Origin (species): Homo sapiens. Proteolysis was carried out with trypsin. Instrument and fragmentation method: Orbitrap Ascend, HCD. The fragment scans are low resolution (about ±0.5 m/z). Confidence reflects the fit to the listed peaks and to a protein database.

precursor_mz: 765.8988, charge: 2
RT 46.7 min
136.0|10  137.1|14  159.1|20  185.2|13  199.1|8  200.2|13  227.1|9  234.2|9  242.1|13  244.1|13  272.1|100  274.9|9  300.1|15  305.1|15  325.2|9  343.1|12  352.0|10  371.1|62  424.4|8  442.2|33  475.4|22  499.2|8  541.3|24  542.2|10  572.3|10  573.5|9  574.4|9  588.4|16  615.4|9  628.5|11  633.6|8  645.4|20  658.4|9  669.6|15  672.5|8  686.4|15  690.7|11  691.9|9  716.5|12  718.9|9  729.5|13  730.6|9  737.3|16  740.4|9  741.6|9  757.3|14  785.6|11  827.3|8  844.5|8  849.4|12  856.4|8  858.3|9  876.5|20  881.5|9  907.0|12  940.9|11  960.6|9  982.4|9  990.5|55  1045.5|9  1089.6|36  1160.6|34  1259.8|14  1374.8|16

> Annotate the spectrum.
234.2 y2, 244.1 a2, 272.1 b2, 305.1 y3, 371.1 b3, 442.2 b4, 475.4 y5, 541.3 b5, 542.2 b5 isotope, 588.4 y6, 645.4 y7, 716.5 y8, 876.5 y9, 990.5 y10, 1089.6 y11, 1160.6 y12, 1259.8 y13, 1374.8 y14

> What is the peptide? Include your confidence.
(cam)-VDVAVNC(cam)AGIAVASK
Estimated confidence: high, 85%

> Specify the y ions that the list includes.
y2, y3, y5, y6, y7, y8, y9, y10, y11, y12, y13 and y14.

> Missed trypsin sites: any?
No missed cleavages.